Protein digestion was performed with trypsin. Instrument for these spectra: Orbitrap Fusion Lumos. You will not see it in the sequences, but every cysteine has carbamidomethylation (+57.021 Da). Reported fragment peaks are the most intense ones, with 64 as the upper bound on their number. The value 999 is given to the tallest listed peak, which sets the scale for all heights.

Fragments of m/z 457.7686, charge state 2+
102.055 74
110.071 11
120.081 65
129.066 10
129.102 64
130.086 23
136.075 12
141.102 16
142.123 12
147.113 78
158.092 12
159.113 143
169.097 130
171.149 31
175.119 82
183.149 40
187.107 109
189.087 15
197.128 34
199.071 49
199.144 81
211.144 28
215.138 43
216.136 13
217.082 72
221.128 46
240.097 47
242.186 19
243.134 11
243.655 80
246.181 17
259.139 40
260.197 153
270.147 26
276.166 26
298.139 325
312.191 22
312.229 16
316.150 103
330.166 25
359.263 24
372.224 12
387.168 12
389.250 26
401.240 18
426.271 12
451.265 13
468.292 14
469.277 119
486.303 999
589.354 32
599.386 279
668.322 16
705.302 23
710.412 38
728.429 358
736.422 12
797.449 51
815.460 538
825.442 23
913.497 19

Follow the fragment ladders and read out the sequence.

Neutral precursor mass: 913.523 Da, from m/z 457.7686 at charge 2+.

For the y series, read from the C-terminus and start from water plus a proton (19.018):
y1 175.119: +156.101 = R
y2 276.166: +101.047 = T
y3 389.250: +113.084 = L/I
y4 486.303: +97.053 = P
y5 599.386: +113.083 = L/I
y6 728.429: +129.043 = E
y7 815.460: +87.031 = S
Spacing between the final y ion and MH+: 99.07 = V

The b series goes from the N-terminus, and its starting value is a proton (1.007):
b2 187.107: +186.100 = a gap that fits S + V (order open)
b3 316.150: +129.043 = E

The peptide comes out as VSEIPLTR, calculated mass 913.523 Da. The steps do not tell L from I, so the letters chosen there are not shown by the ladders.

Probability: 99%
Peak annotations: 102.055 immonium E | 158.092 y(1)-17 | 159.113 a(2) | 169.097 b(2)-18 | 175.119 y(1) | 183.149 internal IP-28 | 187.107 b(2) | 189.087 internal SE-28 | 197.128 internal LT-18 | 199.071 internal SE-18 | 211.144 internal IP | 215.138 internal LT | 217.082 internal SE | 243.134 internal EI | 243.655 y(4)^2+ | 259.139 y(2)-17 | 276.166 y(2) | 298.139 b(3)-18 | 312.191 internal PLT | 316.150 b(3) | 330.166 internal SEI | 372.224 y(3)-17 | 389.250 y(3) | 468.292 y(4)-18 | 469.277 y(4)-17 | 486.303 y(4) | 599.386 y(5) | 710.412 y(6)-18 | 728.429 y(6) | 797.449 y(7)-18 | 815.460 y(7)